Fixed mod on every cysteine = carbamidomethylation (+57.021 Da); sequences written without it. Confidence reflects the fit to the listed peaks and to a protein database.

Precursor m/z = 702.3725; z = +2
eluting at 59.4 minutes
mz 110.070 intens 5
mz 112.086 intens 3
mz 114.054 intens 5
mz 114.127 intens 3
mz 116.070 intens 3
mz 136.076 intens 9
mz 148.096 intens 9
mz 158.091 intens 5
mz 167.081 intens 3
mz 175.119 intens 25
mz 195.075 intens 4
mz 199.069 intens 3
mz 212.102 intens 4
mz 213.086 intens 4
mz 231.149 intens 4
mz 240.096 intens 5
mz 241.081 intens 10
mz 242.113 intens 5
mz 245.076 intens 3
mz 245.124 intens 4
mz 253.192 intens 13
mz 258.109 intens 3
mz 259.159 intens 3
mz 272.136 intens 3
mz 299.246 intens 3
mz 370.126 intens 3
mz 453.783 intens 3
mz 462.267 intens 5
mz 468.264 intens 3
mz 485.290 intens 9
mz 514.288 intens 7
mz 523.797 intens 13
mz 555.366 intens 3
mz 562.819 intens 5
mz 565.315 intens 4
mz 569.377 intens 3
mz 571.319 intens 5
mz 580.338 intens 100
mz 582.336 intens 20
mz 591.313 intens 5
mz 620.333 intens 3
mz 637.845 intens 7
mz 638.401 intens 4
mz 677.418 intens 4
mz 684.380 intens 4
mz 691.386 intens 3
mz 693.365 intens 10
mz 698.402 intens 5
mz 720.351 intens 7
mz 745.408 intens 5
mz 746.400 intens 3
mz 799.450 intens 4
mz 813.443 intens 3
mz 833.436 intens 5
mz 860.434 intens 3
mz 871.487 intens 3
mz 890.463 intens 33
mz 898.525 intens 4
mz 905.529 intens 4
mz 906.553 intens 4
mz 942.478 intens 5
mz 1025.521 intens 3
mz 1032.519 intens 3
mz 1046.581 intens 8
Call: EDLK[Dimethyl]GLEETVSR (90%)
Modifications: dimethylation on K4
Elemental formula: C59H102N16O23
Precursor error: +0.1 ppm
Share of listed intensity explained: 54%
Bonds covered: 9 of 11
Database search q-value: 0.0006
Neutral mass: 1402.730 Da
Order taken from the database: T9-S11
Peak annotations: 112.086 -> imm(R-NH3), 158.091 -> y1-NH3, 175.119 -> y1, 245.076 -> b2, 245.124 -> y2-NH3, 462.267 -> y4, 514.288 -> b4, 523.797 -> y9^2+, 580.338 -> y10^2+, 591.313 -> y5, 637.845 -> y11^2+, 693.365 -> prec-H2O^2+, 720.351 -> y6, 813.443 -> b7, 833.436 -> y7, 890.463 -> y8, 942.478 -> b8, 1025.521 -> b9-H2O, 1046.581 -> y9

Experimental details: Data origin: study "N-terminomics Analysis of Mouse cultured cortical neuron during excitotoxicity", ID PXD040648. Sample source (organism): Mus musculus. Experimental condition: strain: C57BL/6; material: primary cortical neurons (embryonic, 7 days in vitro); medium: neurobasal medium with B27; extract: N-terminal peptide enrichment (TAILS); fraction: fraction 1. Proteolysis: trypsin. MS2 spectra: HCD, acquired on LTQ Orbitrap.